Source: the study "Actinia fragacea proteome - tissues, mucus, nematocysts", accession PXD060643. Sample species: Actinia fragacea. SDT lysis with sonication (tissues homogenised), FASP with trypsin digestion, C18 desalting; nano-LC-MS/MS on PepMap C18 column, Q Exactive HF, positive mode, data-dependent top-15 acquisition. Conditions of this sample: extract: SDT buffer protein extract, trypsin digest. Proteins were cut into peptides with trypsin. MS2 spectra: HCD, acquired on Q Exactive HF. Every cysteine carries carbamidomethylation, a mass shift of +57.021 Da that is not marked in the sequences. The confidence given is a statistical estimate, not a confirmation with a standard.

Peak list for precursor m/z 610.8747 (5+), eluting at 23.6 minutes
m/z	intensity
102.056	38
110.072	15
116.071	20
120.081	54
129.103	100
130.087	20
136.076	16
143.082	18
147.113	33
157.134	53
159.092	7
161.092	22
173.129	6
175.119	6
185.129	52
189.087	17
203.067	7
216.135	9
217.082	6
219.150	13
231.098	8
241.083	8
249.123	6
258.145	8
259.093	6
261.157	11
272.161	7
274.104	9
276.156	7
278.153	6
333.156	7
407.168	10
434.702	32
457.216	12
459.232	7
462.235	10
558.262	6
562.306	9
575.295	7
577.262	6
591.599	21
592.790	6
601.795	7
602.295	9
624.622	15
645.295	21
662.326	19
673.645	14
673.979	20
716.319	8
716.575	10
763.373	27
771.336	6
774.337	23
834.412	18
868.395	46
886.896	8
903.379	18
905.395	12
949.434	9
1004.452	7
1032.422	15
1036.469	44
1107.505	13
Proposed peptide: STNRADEEEFVSDRDDTSKPGHDWEK
Match probability: 99%
Mods: none
Chemical formula: C126H188N38O51
Theoretical neutral mass: 3049.3286 Da
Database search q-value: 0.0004
Source protein: Clathrin light chain (LOC116291956, A0A6P8HQW3)
Precursor neutral mass: 3049.337 Da
Ion assignments:
102.056	38	imm(E)
110.072	15	imm(H)
116.071	20	none
120.081	54	imm(F)
129.103	100	y1-H2O+
130.087	20	y1-NH3+
136.076	16	none
143.082	18	none
147.113	33	y1+
157.134	53	none
159.092	7	imm(W)
161.092	22	a2+
173.129	6	none
175.119	6	none
185.129	52	none
189.087	17	b2+
203.067	7	none
216.135	9	none
217.082	6	none
219.150	13	none
231.098	8	none
241.083	8	none
249.123	6	none
258.145	8	y2-H2O+
259.093	6	none
261.157	11	none
272.161	7	none
274.104	9	none
276.156	7	y2+
278.153	6	none
333.156	7	none
407.168	10	internal PGHD
434.702	32	y7++
457.216	12	internal NRAD
459.232	7	b4+
462.235	10	y3+
558.262	6	none
562.306	9	none
575.295	7	none
577.262	6	y4+
591.599	21	y15+++
592.790	6	y10++
601.795	7	none
602.295	9	none
624.622	15	y16+++
645.295	21	b6+
662.326	19	none
673.645	14	y17+++
673.979	20	y17+++ 13C
716.319	8	none
716.575	10	none
763.373	27	none
771.336	6	y6+
774.337	23	b7+
834.412	18	none
868.395	46	y7+
886.896	8	y15++
903.379	18	b8+
905.395	12	none
949.434	9	none
1004.452	7	none
1032.422	15	b9+
1036.469	44	none
1107.505	13	none
Likely also present: LASDATSWQNK [z=2] - b2+ 185.129, y2+ 261.157, b3+ 272.161, y4+ 575.295, y5+ 662.326, y6+ 763.373, y7+ 834.412, y8+ 949.434, y9+ 1036.469, y10+ 1107.505